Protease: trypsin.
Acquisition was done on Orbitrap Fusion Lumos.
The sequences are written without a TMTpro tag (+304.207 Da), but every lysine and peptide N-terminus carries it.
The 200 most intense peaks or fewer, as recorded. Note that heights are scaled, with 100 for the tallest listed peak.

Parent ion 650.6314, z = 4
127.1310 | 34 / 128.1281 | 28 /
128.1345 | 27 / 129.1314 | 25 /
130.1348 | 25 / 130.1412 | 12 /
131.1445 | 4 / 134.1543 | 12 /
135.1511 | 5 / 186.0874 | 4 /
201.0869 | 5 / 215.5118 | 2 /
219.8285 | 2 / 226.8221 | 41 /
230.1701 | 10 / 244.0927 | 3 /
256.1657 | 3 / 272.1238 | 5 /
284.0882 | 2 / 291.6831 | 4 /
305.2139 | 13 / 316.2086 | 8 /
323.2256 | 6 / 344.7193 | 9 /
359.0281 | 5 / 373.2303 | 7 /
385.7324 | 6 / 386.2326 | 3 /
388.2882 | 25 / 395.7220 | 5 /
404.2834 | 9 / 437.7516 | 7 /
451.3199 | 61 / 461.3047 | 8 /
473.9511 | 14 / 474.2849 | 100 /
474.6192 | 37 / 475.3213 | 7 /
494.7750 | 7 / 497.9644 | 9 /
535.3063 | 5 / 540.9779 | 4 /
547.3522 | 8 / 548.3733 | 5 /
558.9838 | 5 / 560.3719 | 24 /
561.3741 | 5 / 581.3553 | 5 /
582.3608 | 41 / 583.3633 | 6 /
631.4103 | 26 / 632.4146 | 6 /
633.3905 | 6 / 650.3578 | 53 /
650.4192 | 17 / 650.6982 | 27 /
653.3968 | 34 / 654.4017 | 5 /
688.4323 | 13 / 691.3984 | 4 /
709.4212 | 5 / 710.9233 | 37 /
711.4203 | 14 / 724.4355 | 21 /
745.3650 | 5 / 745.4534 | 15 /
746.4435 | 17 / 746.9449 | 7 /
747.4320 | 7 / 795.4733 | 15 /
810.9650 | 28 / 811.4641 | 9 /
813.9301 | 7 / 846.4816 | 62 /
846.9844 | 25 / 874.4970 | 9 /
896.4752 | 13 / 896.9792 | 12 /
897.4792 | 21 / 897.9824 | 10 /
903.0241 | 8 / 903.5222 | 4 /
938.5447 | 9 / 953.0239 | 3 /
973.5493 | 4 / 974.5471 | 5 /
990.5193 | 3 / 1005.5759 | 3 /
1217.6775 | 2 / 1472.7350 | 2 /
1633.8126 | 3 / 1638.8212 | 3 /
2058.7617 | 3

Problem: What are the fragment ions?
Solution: 451.3199: y1 +K, 582.3608: y2 +M, 291.6831: y2(2+), 653.3968: y3 +A, 724.4355: y4 +A, 795.4733: y5 +A, 404.2834: b1 +V, 461.3047: b2 +G, 560.3719: b3 +V, 631.4103: b4 +A, 688.4323: b5 +G, 745.4534: b6 +G, 874.4970: b7 +E, 710.9233: b9(2+) +NK, 746.4435: b10(2+) +A, 810.9650: b11(2+) +E, 846.4816: b12(2+) +A, 903.0241: b13(2+) +I, 938.5447: b14(2+) +A, 186.0874: internal AGG, 201.0869: internal AE, 244.0927: internal EN, 256.1657: internal AIA, 272.1238: internal AEA, 547.3522: internal NK, 633.3905: internal KAE, 747.4320: internal ENKA, 305.2139: tag ion, 127.1310: reporter, 128.1281: reporter, 128.1345: reporter, 129.1314: reporter, 130.1348: reporter, 130.1412: reporter, 131.1445: reporter, 134.1543: reporter, 135.1511: reporter, 561.3741: b3+i, 583.3633: y2+i, 632.4146: b4+i, 654.4017: y3+i, 711.4203: b9(2+)+i, 746.9449: b10(2+)+i, 811.4641: b11(2+)+i, 846.9844: b12(2+)+i, 903.5222: b13(2+)+i

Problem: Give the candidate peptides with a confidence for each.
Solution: VGVAGGENKAEAIAAAMK [secure]

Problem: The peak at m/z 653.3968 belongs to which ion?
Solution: For m/z 653.3968, the assignment is y3: the last 3 residues (AMK), charge 1+.

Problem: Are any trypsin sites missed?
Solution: Missed cleavage count: 1; located after K9.

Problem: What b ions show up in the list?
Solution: b1, b2, b3, b4, b5, b6, b7, b9, b10, b11, b12, b13 and b14.

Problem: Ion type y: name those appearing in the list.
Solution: y1, y2, y3, y4 and y5.